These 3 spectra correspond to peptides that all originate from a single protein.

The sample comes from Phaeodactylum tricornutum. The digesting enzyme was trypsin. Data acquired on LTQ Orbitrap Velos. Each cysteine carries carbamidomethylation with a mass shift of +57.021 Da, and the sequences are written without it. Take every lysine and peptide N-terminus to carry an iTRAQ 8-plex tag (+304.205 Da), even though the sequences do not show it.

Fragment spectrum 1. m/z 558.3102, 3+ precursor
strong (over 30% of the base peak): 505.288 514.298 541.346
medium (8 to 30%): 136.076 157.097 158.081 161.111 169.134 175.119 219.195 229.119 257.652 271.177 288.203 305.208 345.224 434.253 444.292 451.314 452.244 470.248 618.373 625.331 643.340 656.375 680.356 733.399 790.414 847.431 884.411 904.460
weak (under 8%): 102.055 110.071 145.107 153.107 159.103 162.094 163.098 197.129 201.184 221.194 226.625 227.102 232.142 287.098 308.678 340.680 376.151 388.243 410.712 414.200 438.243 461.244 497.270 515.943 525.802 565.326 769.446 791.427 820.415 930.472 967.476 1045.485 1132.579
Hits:
- EAIDGNLDPVIGR: 0.99
Ions assigned:
175.119	y1
232.142	y2
345.224	y3
444.292	y4
541.346	y5
271.177	y5 2+
656.375	y6
769.446	y7
434.253	b1
505.288	b2
618.373	b3
733.399	b4
790.414	b5
904.460	b6
1132.579	b8
169.134	internal-PV-CO
197.129	internal-PV
229.119	internal-ID
287.098	internal-DGN
102.055	immonium E

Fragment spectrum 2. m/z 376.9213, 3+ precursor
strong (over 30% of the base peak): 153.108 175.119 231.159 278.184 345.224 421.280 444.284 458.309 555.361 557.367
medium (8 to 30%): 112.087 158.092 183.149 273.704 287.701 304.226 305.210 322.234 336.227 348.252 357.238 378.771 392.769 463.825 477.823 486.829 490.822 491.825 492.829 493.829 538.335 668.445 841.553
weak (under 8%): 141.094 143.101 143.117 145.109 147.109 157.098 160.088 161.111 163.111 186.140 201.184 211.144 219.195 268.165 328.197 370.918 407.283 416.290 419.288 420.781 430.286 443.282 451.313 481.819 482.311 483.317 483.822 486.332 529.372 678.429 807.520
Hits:
- RLPLGLR: 0.99
Ions assigned:
175.119	y1
345.224	y3
458.309	y4
555.361	y5
278.184	y5 2+
668.445	y6
231.159	b1 2+
287.701	b2 2+
336.227	b3 2+
392.769	b4 2+
841.553	b5
421.280	b5 2+
477.823	b6 2+
158.092	y1-NH3
328.197	y3-NH3
538.335	y5-NH3
557.367	b2-NH3
370.918	prec-H2O 3+
183.149	internal-LP-CO
211.144	internal-LP
268.165	internal-PLG
112.087	immonium R-NH3
305.210	cleaved tag

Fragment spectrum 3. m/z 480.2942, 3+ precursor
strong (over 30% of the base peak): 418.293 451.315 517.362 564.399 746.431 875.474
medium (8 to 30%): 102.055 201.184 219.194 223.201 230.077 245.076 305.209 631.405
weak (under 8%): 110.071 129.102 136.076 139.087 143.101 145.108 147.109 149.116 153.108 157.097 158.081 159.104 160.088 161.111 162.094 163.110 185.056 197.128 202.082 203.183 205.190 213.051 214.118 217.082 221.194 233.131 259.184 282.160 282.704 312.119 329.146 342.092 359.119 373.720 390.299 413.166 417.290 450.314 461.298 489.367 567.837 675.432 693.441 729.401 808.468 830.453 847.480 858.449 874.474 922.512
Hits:
- LVNDELK: 0.99
Ions assigned:
451.315	y1
564.399	y2
282.704	y2 2+
693.441	y3
808.468	y4
922.512	y5
418.293	b1
517.362	b2
631.405	b3
746.431	b4
875.474	b5
675.432	y3-H2O
729.401	b4-NH3
858.449	b5-NH3
390.299	a1
489.367	a2
847.480	a5
202.082	internal-ND-CO
214.118	internal-VN
217.082	internal-DE-CO
230.077	internal-ND
245.076	internal-DE
329.146	internal-VND
359.119	internal-NDE
102.055	immonium E
305.209	cleaved tag

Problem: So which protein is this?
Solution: ATP-dependent clp protease ATP-binding subunit (clpC, A0A6B9XNB8).

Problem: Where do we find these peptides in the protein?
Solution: EAIDGNLDPVIGR (183-195), RLPLGLR (418-424), LVNDELK (726-732).

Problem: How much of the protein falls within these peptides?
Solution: 27 of 926 residues, which is 3%.